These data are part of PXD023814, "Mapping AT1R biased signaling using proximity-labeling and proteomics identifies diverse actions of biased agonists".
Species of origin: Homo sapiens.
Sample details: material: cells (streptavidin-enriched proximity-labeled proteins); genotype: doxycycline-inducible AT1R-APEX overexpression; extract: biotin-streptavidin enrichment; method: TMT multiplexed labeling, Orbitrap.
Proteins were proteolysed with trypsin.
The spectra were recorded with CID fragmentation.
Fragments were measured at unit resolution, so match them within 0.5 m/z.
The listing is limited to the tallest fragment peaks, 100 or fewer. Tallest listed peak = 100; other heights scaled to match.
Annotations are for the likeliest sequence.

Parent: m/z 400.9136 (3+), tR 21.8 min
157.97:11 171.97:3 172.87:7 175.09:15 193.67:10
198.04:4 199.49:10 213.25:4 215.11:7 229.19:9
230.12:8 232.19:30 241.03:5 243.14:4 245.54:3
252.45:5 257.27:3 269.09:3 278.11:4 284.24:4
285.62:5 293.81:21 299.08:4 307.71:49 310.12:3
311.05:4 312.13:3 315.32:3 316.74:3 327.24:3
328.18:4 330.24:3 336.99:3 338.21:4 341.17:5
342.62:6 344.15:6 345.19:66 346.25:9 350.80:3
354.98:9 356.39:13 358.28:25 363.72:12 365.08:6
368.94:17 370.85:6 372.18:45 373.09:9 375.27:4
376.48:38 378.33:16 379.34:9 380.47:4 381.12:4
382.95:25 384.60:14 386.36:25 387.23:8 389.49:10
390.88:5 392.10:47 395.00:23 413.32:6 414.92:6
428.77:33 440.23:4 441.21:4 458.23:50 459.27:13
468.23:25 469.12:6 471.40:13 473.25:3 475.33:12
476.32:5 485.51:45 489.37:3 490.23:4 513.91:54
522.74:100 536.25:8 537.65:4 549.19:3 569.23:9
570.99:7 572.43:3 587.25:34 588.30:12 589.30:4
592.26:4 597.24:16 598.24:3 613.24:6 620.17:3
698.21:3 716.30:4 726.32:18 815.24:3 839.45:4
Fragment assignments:
y1: 175.09
y2: 232.19
y3: 345.19
y4: 458.23
y5: 587.25
y6: 716.30
b1: 386.36
b1 2+: 193.67
b3 2+: 307.71
b4 2+: 372.18
b5 2+: 428.77
b7 2+: 513.91
y1-NH3: 157.97
b2-NH3: 468.23
b3-NH3: 597.24
a1: 358.28
b6 2+ or b2: 485.51
prec-H2O 3+: 395.00
b1 isotope: 387.23
y4 isotope: 459.27
b2-NH3 isotope: 469.12
y5 isotope: 588.30
b3-NH3 isotope: 598.24
Sequence: (tmt)-RVEELLGR [0.99]
Monoisotopic mass: 1199.7189 Da | Precursor error: +0.0 ppm | Matched intensity: 48% | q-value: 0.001 | From protein: Signal transducer and activator of transcription 5B (STAT5B, P51692) | Location: 768-775 | Organism: Homo sapiens | Neutral mass: 1199.719 Da | Order not fixed by the main ion series: none